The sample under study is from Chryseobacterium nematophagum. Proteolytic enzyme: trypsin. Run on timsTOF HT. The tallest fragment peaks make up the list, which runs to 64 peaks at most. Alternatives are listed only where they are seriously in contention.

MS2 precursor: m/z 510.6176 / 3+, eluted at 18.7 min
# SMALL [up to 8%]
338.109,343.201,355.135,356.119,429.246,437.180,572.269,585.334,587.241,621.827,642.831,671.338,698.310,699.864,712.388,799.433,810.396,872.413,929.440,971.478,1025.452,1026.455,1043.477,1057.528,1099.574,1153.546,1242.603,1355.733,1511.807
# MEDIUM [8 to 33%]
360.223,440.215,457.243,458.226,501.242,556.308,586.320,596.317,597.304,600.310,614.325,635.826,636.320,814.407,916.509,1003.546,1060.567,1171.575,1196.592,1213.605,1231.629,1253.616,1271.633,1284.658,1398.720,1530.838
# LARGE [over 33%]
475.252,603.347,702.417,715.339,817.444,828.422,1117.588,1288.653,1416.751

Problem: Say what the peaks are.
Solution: 360.22 y3 +NVK; 475.25 y4 +D; 603.35 y5 +K; 702.42 y6 +V; 817.44 y7 +D; 916.51 y8 +V; 1003.55 y9 +S; 1060.57 y10 +G; 1117.59 y11 +G; 1231.63 y12 +N; 1288.65 y13 +G; 1416.75 y14 +K; 614.33 b7; 828.42 b9 +VD; 1284.66 b13; 642.83 b13²⁺; 343.20 y3-NH3; 457.24 y4-H2O; 458.23 y4-NH3; 585.33 y5-H2O; 586.32 y5-NH3; 799.43 y7-H2O; 1099.57 y11-H2O; 1271.63 y13-NH3; 635.83 y13-H2O²⁺; 636.32 y13-NH3²⁺; 596.32 b7-H2O; 597.30 b7-NH3

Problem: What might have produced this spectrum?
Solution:
#1 LKGNGGSVDVKDNVK, 0.99

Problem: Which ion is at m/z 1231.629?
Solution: At m/z 1231.629 the ion is y12, which denotes the last 12 residues (NGGSVDVKDNVK), charge 1+.